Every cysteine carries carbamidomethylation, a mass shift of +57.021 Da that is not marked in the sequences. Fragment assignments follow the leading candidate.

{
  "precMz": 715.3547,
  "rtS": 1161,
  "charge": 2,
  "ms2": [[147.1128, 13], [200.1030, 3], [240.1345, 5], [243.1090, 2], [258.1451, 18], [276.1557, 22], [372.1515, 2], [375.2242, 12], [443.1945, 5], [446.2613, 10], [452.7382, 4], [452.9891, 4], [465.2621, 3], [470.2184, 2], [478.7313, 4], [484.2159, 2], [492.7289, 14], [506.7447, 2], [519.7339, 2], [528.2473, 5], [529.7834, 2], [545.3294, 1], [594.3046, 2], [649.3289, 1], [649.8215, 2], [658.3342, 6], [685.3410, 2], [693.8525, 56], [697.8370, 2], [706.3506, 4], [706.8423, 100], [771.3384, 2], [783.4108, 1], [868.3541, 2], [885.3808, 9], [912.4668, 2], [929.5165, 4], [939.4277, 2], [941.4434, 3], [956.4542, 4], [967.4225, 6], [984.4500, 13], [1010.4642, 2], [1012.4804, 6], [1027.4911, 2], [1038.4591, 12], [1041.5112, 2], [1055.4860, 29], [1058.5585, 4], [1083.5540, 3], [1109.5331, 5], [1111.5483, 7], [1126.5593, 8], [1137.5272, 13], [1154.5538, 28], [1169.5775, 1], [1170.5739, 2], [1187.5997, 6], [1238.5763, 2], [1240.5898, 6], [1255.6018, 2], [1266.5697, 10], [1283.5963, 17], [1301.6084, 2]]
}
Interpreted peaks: y1 = 147.11, b2 = 243.11, y2-18 = 258.15, y2 = 276.16, b3 = 372.15, y3 = 375.22, b7^2+ = 443.19, y4 = 446.26, y8^2+ = 465.26, b8-17^2+ = 484.22, b8^2+ = 492.73, b9-17^2+ = 519.73, b9^2+ = 528.25, y9^2+ = 529.78, y5 = 545.33, y10^2+ = 594.30, y11-18^2+ = 649.33, y11-17^2+ = 649.82, y11^2+ = 658.33, precursor-18^2+ = 706.35, precursor-17^2+ = 706.84, b6 = 771.34, b7-17 = 868.35, b7 = 885.38, y8 = 929.52, a8 = 956.45, b8-17 = 967.42, b8 = 984.45, a9 = 1027.49, b9-17 = 1038.46, b9 = 1055.49, y9 = 1058.56, a10 = 1126.56, b10-17 = 1137.53, b10 = 1154.55, y10-17 = 1170.57, y10 = 1187.60, a11 = 1255.60, b11-17 = 1266.57, b11 = 1283.60
Sequences that fit:
#1 (+43.01)-AQEENRNVAVEK	0.90
Formula: C57H96N20O23 | Precursor mass error: -0.6 ppm | Cleavages seen: 10 of 11 | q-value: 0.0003 | Protein match: Stromal interaction molecule 2 (STIM2, Q9P246) | Location: 272-283 | Protein's organism: Homo sapiens | Measured neutral mass: 1428.695 Da | Residues the ladder does not order: N5-R6

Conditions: The study's record names Homo sapiens and Mus musculus. The study asks how the dioxygenase JMJD5 acts on its targets and identifies arginine hydroxylation of ISY1, which then inhibits PRMT6. These runs analyse ISY1 in the presence of wild-type or catalytically dead JMJD5, in triplicate, presumably to detect the JMJD5-dependent hydroxylation. Sample details: genotype: JMJD5 catalytically dead mutant. Protein digestion was performed with trypsin. Fragment spectra were generated by HCD and measured on Orbitrap Fusion Lumos.